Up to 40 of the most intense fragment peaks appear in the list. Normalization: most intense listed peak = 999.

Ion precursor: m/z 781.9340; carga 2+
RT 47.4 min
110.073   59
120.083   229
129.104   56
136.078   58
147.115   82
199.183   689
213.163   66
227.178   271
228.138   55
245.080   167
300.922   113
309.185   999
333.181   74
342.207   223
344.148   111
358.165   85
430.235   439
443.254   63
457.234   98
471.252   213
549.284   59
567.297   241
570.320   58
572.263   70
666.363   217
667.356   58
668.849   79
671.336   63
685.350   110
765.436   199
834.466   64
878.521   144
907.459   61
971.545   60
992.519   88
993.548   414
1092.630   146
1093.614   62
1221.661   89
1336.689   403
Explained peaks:
y1 +K	147.115
y3 +GE	333.181
y4 +P	430.235
y5 +H	567.297
y6 +V	666.363
y7 +V	765.436
y8 +L	878.521
y9 +D	993.548
y11 +EV	1221.661
y12 +D	1336.689
y12^2	668.849
b2 +II	227.178
b3 +D	342.207
b4 +E	471.252
b5 +V	570.320
b6 +D	685.350
y1-18	129.104
y5-18	549.284
a2	199.183
a4	443.254
internal-LV	213.163
internal-DE	245.080
internal-DEV	344.148
internal-IDE	358.165
internal-IDEV	457.234
immonium H	110.073
Top hit: IIDEVDLVVHPGEK [99%]
Chemical formula: C70H115N17O23; Precursor mass error: +11.7 ppm; Bonds covered: 11 of 13; Order taken from the database: G12-E13

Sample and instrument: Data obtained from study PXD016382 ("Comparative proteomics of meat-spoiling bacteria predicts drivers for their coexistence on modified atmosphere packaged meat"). Recorded for this sample: material: bacterial cells; medium: meat simulation medium; time: exponential growth phase. The protease used was trypsin. The mass spectrometer used was Q Exactive HF-X, with HCD as the fragmentation method.